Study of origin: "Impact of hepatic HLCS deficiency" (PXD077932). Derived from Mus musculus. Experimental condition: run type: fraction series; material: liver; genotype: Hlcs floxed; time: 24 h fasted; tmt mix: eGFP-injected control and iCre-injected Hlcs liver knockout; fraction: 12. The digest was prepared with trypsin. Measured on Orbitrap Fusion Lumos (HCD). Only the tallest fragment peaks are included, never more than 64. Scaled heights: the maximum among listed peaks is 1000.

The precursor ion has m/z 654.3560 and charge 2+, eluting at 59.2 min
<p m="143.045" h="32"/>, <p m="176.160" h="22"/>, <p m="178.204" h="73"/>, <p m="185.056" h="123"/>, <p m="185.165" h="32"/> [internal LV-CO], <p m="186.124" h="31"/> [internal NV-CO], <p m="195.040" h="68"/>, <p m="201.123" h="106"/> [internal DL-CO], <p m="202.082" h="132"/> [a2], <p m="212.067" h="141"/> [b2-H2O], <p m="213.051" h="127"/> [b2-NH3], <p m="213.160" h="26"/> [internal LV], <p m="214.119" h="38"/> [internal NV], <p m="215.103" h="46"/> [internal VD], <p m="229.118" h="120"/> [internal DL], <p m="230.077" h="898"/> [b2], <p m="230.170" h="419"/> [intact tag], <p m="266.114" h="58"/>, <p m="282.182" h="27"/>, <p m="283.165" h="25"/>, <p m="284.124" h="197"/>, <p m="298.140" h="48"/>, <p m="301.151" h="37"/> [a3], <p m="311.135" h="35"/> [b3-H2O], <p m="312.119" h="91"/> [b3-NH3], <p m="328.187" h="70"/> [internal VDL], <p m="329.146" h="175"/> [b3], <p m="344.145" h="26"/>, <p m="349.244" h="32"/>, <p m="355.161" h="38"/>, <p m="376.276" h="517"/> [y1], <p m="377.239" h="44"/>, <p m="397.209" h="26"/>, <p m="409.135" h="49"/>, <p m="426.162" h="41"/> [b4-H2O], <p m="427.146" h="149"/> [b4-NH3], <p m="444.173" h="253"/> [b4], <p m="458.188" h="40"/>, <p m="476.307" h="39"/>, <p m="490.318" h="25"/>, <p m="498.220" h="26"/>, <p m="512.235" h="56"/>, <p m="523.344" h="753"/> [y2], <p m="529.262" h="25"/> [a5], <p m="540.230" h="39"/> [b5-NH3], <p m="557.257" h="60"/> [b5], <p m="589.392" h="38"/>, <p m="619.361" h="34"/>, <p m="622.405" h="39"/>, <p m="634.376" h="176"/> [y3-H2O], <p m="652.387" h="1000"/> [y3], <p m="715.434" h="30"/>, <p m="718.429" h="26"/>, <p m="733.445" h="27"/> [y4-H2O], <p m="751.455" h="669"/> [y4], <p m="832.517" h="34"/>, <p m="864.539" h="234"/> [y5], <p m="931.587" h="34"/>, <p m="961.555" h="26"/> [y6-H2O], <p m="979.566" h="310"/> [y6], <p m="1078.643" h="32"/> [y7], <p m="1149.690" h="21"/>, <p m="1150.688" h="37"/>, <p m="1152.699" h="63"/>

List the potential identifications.
DNVDLVEFK[TMT6plex]
Match probability: 0.99
Not ruled out: -

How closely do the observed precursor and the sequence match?
Theoretical m/z = 654.3559, thus error = +0.2 ppm.

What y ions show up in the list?
y1, y2, y3, y4, y5, y6 and y7.

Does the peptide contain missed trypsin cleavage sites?
None were missed.